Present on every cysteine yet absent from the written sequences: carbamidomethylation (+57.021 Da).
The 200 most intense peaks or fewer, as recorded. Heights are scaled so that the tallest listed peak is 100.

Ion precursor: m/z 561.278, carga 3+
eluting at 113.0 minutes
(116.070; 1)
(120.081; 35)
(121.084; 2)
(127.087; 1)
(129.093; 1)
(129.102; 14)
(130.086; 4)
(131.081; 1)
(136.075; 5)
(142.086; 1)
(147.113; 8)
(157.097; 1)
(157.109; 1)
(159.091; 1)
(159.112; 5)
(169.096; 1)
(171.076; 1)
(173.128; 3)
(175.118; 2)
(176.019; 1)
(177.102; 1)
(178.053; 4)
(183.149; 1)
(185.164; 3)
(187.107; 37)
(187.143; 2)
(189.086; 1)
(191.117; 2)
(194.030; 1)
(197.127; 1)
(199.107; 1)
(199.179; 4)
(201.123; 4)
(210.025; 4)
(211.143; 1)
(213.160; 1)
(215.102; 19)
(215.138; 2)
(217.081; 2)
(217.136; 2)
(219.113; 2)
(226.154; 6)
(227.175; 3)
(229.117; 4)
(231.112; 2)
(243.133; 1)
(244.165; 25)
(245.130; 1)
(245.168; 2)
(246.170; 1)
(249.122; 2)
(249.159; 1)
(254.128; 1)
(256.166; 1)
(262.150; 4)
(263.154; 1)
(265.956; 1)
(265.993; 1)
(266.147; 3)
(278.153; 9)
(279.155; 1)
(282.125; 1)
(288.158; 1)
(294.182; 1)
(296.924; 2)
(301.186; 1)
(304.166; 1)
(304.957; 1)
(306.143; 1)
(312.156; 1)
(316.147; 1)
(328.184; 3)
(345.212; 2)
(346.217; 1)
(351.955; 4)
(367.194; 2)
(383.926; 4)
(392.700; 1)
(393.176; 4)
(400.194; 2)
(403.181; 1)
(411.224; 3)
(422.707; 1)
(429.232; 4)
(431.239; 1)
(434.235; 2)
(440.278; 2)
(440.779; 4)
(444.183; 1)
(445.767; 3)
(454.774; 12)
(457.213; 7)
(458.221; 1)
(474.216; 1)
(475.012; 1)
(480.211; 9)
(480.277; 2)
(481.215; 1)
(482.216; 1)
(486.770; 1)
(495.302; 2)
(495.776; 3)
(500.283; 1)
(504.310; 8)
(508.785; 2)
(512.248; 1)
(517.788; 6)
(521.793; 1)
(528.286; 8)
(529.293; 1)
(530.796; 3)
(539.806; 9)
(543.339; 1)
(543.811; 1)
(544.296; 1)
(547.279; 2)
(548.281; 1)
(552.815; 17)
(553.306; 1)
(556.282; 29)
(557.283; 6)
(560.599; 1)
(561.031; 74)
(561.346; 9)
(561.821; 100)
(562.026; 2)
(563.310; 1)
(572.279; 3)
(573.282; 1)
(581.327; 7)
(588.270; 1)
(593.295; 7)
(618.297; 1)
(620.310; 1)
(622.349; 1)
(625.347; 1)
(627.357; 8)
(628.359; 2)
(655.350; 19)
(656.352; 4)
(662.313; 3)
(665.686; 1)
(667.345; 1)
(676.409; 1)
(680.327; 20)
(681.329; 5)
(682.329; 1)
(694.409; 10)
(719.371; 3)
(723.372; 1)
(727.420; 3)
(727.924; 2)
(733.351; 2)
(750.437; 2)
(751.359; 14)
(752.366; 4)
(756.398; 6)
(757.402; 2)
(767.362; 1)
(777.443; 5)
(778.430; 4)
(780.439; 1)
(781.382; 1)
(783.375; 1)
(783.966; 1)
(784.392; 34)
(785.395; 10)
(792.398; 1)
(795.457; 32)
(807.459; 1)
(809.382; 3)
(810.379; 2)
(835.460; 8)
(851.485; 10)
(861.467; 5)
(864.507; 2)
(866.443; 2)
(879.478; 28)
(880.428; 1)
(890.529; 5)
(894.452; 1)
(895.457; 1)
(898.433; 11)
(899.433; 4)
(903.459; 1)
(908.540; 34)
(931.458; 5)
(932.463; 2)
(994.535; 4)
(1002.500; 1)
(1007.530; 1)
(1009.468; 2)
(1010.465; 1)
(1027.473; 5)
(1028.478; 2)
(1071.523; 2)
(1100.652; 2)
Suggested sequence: RNEGVVEFASLSDMK
Assignment confidence: 0.99
Competing matches: none found
Intensity explained: 33%
Bond coverage: 12 of 14
Source protein: Serine-arginine protein 55 (B52, P26686)
Location: 156-170
Neutral mass: 1680.812 Da
Order taken from the database: R1-E3
Marked peaks: 147.113 (y1) | 278.153 (y2) | 393.176 (y3) | 480.211 (y4) | 593.295 (y5) | 680.327 (y6) | 751.359 (y7) | 898.433 (y8) | 1027.473 (y9) | 400.194 (b3) | 457.213 (b4) | 556.282 (b5) | 655.350 (b6) | 784.392 (b7) | 392.700 (b7²⁺) | 931.458 (b8) | 1002.500 (b9) | 129.102 (y1-H2O) | 130.086 (y1-NH3) | 662.313 (y6-H2O) | 733.351 (y7-H2O) | 880.428 (y8-H2O) | 1009.468 (y9-H2O) | 767.362 (b7-NH3) | 1071.523 (b10-H2O) | 528.286 (a5) | 627.357 (a6) | 756.398 (a7) | 256.166 (internal GVV) | 306.143 (internal FAS) | 316.147 (internal LSD) | 328.184 (internal VVE) | 403.181 (internal SLSD) | 120.081 (imm. F) | 121.084 (imm. F iso1) | 279.155 (y2 iso1) | 458.221 (b4 iso1) | 481.215 (y4 iso1) | 529.293 (a5 iso1) | 557.283 (b5 iso1) | 628.359 (a6 iso1) | 656.352 (b6 iso1) | 681.329 (y6 iso1) | 682.329 (y6 iso2) | 752.366 (y7 iso1) | 757.402 (a7 iso1) | 785.395 (b7 iso1) | 899.433 (y8 iso1) | 932.463 (b8 iso1) | 1010.465 (y9-H2O iso1) | 1028.478 (y9 iso1)

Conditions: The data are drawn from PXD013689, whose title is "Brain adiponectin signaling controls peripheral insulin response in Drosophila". The material is from Drosophila melanogaster. Experimental condition: material: whole larvae lysate; extract: anti-Myc immunoprecipitation. Proteolysis was carried out with trypsin. Mass spectrometer used: Q Exactive.